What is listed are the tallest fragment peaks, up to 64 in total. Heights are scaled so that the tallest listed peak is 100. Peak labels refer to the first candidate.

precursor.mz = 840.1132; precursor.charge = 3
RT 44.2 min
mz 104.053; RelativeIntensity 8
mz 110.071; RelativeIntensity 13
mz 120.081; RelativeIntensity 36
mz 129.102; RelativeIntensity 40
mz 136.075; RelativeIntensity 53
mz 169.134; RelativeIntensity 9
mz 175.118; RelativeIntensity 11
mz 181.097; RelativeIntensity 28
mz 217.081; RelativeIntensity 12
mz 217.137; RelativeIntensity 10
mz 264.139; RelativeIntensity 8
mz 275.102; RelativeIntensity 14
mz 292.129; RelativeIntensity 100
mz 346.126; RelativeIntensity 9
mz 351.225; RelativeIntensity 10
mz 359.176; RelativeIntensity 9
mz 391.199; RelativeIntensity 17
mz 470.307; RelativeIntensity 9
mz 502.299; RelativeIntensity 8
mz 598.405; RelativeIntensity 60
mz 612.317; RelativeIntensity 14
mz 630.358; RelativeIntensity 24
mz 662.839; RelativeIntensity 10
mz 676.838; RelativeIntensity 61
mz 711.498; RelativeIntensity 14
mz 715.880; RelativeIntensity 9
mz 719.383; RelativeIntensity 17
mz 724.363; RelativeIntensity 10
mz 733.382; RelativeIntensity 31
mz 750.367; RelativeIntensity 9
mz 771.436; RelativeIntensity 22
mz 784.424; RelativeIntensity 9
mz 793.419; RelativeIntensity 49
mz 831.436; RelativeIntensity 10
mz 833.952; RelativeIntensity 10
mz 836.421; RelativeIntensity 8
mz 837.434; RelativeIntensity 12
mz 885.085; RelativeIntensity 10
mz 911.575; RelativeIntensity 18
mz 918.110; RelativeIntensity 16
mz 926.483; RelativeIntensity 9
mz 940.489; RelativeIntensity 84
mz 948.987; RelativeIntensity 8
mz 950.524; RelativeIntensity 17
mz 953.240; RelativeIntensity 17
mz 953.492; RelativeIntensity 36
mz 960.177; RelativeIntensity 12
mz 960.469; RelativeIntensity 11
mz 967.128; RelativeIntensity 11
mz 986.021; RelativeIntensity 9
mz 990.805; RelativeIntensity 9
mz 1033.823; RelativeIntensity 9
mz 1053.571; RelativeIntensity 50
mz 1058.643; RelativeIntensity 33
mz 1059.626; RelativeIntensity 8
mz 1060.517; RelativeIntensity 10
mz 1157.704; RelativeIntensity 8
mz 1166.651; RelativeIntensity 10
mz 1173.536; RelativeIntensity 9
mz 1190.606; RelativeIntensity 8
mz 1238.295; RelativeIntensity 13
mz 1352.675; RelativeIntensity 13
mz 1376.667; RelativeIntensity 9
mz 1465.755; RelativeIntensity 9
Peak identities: y1 +R = 175.12 | y4 +DLV = 502.30 | y5 +Q = 630.36 | y6 +Y = 793.42 | y7 +F = 940.49 | y8 +I = 1053.57 | y9 +I = 1166.65 | b2 +SE = 217.08 | b3 +E = 346.13 | b6 +LKH = 724.36 | b8 +IL = 950.52 | b11^2+ +SGE = 612.32 | b12 +E = 1352.68 | b12^2+ = 676.84 | b13 +I = 1465.76 | b13^2+ = 733.38 | internal-YQ = 292.13 | immonium H = 110.07 | immonium F = 120.08 | immonium Y = 136.08
Peptide call: SEELKHILSGEEIIFYQDLVR (99%)
Modified residues: none
Molecular formula: C114H180N28O36
Theoretical neutral mass: 2517.3115 Da
Precursor error: +2.5 ppm
Matched intensity: 50%
Backbone bonds with an ion: 12 of 20
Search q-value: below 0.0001
Taxon: Akkermansia muciniphila
Measured neutral mass: 2517.318 Da
Order not fixed by the main ion series: S1-E2, L4-H6, S9-E11, D18-V20

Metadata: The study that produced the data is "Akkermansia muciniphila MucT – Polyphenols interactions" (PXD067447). This sample is of Akkermansia muciniphila ATCC BAA-835 origin. Sample details: strain: MucT (ATCC BAA-835); material: cells; medium: basal medium; treatment: vehicle control; time: 21 h. Cleaved with trypsin. Instrument: Orbitrap Exploris 480, HCD.